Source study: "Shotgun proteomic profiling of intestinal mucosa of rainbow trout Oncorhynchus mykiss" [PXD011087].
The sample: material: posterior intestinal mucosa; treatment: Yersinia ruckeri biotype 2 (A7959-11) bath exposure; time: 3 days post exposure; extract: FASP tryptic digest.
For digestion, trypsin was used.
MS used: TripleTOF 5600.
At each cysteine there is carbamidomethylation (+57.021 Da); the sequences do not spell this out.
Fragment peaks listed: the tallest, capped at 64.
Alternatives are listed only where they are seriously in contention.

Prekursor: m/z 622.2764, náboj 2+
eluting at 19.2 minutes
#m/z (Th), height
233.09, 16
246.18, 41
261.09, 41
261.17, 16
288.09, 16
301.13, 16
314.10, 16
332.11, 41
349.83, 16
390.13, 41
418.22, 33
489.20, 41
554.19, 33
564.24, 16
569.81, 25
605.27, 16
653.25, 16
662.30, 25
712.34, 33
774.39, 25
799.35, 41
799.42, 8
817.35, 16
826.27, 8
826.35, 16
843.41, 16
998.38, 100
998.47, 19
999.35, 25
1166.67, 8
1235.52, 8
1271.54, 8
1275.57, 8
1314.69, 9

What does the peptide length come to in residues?
It has 11 residues.

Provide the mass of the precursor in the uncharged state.
1242.538 Da [(m/z − 1.00728) × 2].

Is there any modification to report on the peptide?
No modifications to list.

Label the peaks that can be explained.
246.18: y2
418.22: y4
662.30: y6
799.35: y7
332.11: b3
998.38: b9
314.10: b3-18
564.24: b5-18

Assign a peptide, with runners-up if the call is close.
{"DDTIHEDGDVK": "99%"}

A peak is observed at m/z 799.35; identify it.
Ion: y7. m/z: 799.35. Corresponds to the last 7 residues (HEDGDVK), charge 1+.

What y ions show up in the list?
y2, y4, y6 and y7.

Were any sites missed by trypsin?
No, none.